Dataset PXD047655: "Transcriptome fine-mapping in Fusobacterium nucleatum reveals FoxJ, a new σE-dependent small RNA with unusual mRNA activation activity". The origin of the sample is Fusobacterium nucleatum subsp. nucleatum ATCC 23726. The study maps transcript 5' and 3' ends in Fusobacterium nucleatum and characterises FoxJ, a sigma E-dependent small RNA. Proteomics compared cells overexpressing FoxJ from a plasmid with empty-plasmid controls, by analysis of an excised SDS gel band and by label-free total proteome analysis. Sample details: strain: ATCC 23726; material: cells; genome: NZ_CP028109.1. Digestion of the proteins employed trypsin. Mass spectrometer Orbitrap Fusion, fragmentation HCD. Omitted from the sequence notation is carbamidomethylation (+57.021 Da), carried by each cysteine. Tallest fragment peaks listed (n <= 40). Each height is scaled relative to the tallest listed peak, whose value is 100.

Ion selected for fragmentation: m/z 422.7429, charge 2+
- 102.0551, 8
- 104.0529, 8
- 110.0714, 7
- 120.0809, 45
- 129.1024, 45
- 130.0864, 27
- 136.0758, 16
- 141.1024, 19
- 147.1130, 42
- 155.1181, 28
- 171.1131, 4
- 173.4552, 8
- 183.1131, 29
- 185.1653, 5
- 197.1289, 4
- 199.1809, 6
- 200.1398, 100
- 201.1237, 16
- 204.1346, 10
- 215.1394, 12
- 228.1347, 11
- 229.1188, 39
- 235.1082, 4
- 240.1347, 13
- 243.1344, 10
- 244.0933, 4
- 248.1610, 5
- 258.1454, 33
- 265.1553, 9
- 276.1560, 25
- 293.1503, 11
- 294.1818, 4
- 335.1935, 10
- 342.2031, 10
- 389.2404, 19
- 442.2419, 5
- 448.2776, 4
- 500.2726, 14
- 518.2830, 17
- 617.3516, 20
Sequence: NIVEIEK (secure, 99%)
Molecular formula: C37H65N9O13
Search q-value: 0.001
Protein match: L,D-transpeptidase catalytic domain protein (HMPREF0397_0575, D5RBJ0)
Species: Fusobacterium nucleatum
Order not fixed by the main ion series: N1-I2
Assigned peaks: 102.0551 [imm(E)], 129.1024 [y1-H2O], 130.0864 [y1-NH3], 147.1130 [y1], 200.1398 [a2], 201.1237 [internal VE-CO], 215.1394 [internal EI-CO], 228.1347 [b2], 229.1188 [internal VE], 243.1344 [internal EI], 258.1454 [y2-H2O], 276.1560 [y2], 342.2031 [internal IVE], 389.2404 [y3], 500.2726 [y4-H2O], 518.2830 [y4], 617.3516 [y5]